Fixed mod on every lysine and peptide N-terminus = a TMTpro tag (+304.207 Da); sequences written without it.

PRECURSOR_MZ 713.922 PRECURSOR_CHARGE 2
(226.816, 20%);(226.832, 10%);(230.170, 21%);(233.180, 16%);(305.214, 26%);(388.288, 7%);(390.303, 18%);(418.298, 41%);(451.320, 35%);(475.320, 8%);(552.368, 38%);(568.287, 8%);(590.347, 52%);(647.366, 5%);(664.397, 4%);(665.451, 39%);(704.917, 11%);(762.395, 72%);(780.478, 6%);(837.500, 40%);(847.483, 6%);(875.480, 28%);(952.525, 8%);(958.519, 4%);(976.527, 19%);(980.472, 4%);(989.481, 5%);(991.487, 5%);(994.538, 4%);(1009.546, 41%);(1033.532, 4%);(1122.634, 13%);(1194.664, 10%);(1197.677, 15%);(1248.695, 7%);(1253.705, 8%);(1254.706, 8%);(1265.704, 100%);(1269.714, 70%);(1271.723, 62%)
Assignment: LGDGDITK
Chance of being right: 99%
Calculated monoisotopic mass: 1425.8324 Da; Intensity explained: 55%; Protein match: nitrite reductase (cytochrome; ammonia-forming) (nrfA, Q6MJF3); Observed mass: 1425.829 Da
Identified fragments: 451.32 -> y1; 552.37 -> y2; 665.45 -> y3; 780.48 -> y4; 837.50 -> y5; 952.53 -> y6; 1009.55 -> y7; 418.30 -> b1; 475.32 -> b2; 590.35 -> b3; 647.37 -> b4; 762.40 -> b5; 875.48 -> b6; 976.53 -> b7; 958.52 -> b7-H2O; 390.30 -> a1; 847.48 -> a6; 704.92 -> p-H2O^2; 305.21 -> whole tag

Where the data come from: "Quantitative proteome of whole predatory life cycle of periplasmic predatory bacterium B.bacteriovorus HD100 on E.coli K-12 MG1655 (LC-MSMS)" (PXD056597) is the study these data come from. The sample was obtained from Bdellovibrio bacteriovorus HD100. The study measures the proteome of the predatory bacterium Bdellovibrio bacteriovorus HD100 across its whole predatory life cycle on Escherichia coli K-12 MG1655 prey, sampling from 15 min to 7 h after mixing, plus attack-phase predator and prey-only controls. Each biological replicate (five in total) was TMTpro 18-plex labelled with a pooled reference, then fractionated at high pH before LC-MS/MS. Conditions of this sample: strain: HD100 and K-12 MG1655; material: cell pellet; genotype: wild type; medium: Ca/HEPES buffer. Digestion of the proteins employed trypsin. Mass spectrometer used: Orbitrap Fusion Lumos.